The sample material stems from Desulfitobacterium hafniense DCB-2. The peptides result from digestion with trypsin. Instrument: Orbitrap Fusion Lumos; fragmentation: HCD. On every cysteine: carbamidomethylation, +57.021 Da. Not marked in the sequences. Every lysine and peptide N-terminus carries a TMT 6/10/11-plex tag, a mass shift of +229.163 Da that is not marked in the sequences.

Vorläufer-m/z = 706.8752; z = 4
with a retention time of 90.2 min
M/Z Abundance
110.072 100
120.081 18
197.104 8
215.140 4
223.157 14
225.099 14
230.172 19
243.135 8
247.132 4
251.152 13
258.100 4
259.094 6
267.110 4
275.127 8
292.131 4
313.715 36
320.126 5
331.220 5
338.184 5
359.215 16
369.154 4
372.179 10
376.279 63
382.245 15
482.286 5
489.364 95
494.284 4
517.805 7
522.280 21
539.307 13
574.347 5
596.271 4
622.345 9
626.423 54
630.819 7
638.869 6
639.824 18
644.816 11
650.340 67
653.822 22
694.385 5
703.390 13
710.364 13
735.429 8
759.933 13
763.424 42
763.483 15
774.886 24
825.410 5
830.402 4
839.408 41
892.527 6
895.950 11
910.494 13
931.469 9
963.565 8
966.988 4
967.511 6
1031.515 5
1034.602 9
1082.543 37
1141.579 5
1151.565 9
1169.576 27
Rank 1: EYQIFGDSHLEEIAAEHHLK
ID confidence: very high
Calculated mass: 2823.4597 Da
Precursor mass error: +4.2 ppm
Backbone bonds with an ion: 19 of 19
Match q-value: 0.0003
Protein match: Iron-sulfur cluster carrier protein (Dhaf_1985, B8FRB0)
Position in protein: 219-238
Organism: Desulfitobacterium hafniense
Order taken from the database: none
Fragment assignments: 376.279 [y1] | 489.364 [y2] | 626.423 [y3] | 313.715 [y3++] | 763.483 [y4] | 382.245 [y4++] | 892.527 [y5] | 963.565 [y6] | 482.286 [y6++] | 1034.602 [y7] | 517.805 [y7++] | 574.347 [y8++] | 638.869 [y9++] | 703.390 [y10++] | 759.933 [y11++] | 359.215 [b1] | 522.280 [b2] | 650.340 [b3] | 763.424 [b4] | 910.494 [b5] | 967.511 [b6] | 1082.543 [b7] | 1169.576 [b8] | 653.822 [b9++] | 710.364 [b10++] | 774.886 [b11++] | 839.408 [b12++] | 895.950 [b13++] | 931.469 [b14++] | 966.988 [b15++] | 1031.515 [b16++] | 694.385 [y10-H2O++] | 1151.565 [b8-H2O] | 644.816 [b9-H2O++] | 830.402 [b12-H2O++] | 331.220 [a1] | 494.284 [a2] | 622.345 [a3] | 735.429 [a4] | 1141.579 [a8] | 197.104 [internal-SH-CO] | 215.140 [internal-LE-CO] | 223.157 [internal-HL-CO] | 225.099 [internal-SH] | 243.135 [internal-LE] | 247.132 [internal-HH-CO] | 251.152 [internal-HL] | 259.094 [internal-EE] | 267.110 [internal-EH] | 275.127 [internal-HH] | 292.131 [internal-YQ] | 320.126 [internal-FGD] | 338.184 [internal-SHL] | 372.179 [internal-LEE] | 110.072 [immonium H] | 120.081 [immonium F] | 230.172 [intact tag]